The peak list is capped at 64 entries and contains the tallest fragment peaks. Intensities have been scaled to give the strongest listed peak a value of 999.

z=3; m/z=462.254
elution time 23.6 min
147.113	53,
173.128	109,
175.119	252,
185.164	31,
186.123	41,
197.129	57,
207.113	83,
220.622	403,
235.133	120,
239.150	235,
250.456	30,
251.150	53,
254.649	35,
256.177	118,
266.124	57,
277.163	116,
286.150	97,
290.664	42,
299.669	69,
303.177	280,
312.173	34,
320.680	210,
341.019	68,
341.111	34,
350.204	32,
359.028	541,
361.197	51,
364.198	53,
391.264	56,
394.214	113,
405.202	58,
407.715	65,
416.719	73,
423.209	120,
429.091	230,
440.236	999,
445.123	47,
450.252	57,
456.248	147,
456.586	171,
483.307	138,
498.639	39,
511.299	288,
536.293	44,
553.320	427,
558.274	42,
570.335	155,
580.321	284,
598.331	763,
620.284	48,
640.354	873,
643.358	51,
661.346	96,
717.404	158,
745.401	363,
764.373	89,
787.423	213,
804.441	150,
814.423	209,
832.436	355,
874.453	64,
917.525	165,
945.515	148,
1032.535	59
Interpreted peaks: y1 (175.119), y3(2+) (220.622), b2-NH3 (239.150), IH internal (251.150), b2 (256.177), HQ internal (266.124), y4(2+) (277.163), y2-NH3 (286.150), b6-H2O(2+) (290.664), b6(2+) (299.669), y2 (303.177), y5(2+) (320.680), b7-H2O(2+) (364.198), y6(2+) (394.214), b8-H2O(2+) (407.715), b8(2+) (416.719), y3-NH3 (423.209), y3 (440.236), precursor-H2O(3+) (456.248), precursor-H2O(3+) iso1 (456.586), a5 (483.307), b5 (511.299), y4-NH3 (536.293), y4 (553.320), a6 (570.335), b6-H2O (580.321), b6 (598.331), y5 (640.354), a7 (717.404), b7 (745.401), y6 (787.423), a8 (804.441), b8-H2O (814.423), b8 (832.436), y7 (874.453), a9 (917.525), b9 (945.515)
Best candidate: VRPSASFSIHQR
Reliability: 99%
Mods: none
Molecular formula: C60H97N21O17
Calculated mass: 1383.7371 Da
Intensity explained: 79%
Backbone bonds with an ion: 8 of 11
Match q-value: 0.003
Neutral mass: 1383.740 Da
Peptide ends: one end was not made by the enzyme
Stretches of unproven order: V1-R2, P3-A5

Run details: Organism: Arabidopsis thaliana. Recorded for this sample: strain: PSB-D; material: cell suspension culture. Protease for the digest: trypsin. Spectra were acquired on Q Exactive.